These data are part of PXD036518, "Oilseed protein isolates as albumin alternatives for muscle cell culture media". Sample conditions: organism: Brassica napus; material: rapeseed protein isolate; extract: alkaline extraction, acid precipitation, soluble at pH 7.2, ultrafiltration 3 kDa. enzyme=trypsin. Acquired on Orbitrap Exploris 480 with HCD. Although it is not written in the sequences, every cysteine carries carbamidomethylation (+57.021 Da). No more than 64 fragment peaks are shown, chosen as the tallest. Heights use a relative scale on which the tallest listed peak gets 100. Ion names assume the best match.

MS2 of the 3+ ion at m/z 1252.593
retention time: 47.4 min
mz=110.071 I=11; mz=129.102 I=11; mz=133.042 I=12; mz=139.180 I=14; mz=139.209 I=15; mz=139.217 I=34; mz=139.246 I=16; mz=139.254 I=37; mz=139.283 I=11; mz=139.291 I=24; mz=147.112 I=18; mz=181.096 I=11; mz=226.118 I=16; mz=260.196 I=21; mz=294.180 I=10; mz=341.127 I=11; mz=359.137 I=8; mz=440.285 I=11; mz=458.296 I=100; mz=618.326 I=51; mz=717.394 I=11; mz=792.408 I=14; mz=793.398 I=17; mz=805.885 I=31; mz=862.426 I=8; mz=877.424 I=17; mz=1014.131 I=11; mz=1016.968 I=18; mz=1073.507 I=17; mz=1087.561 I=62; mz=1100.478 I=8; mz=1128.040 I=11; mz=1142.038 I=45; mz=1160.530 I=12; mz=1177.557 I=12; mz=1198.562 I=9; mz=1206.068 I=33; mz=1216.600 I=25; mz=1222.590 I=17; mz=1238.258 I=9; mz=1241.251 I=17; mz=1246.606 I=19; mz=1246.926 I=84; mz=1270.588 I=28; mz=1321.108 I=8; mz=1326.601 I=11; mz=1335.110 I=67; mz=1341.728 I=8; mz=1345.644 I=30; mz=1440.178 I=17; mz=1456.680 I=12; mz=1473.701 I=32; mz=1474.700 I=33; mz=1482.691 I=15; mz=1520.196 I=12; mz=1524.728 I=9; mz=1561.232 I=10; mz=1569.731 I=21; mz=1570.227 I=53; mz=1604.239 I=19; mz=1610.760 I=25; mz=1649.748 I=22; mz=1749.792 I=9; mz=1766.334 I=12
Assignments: 147.11 y1 +K, 260.20 y2 +L, 458.30 y4 +PT, 618.33 y5 +C, 717.39 y6 +V, 877.42 y7 +C, 1087.56 y9 +PL, 1216.60 y10 +E, 1345.64 y11 +E, 1473.70 y12 +Q, 1610.76 y13 +H, 805.89 y13^2, 862.43 y14^2 +L, 1482.69 y24^2, 1177.56 y29^3, 226.12 b2 +PQ, 792.41 b7, 1341.73 b12, 1016.97 b17^2, 1073.51 b18^2 +L, 1142.04 b19^2 +H, 1206.07 b20^2 +Q, 1270.59 b21^2 +E, 1335.11 b22^2 +E, 1440.18 b24^2 +PL, 1520.20 b25^2 +C, 1569.73 b26^2 +V, 1649.75 b27^2 +C, 129.10 y1-H2O, 440.29 y4-H2O, 1456.68 y12-NH3, 1326.60 b22-NH3^2, 1246.93 parent-NH3^3, 341.13 int CPT-H2O, 359.14 int CPT, 110.07 immonium H, 133.04 immonium C(cam), 1474.70 y12 isotope, 1570.23 b26^2 isotope
Best match: PQGPQQRPPLLQ(+0.98)QCCNELHQEEPLCVCPTLK, 75% / PQGPQQRPPLLQQCCN(+0.98)ELHQEEPLCVCPTLK, 5%
Precursor neutral mass: 3754.757 Da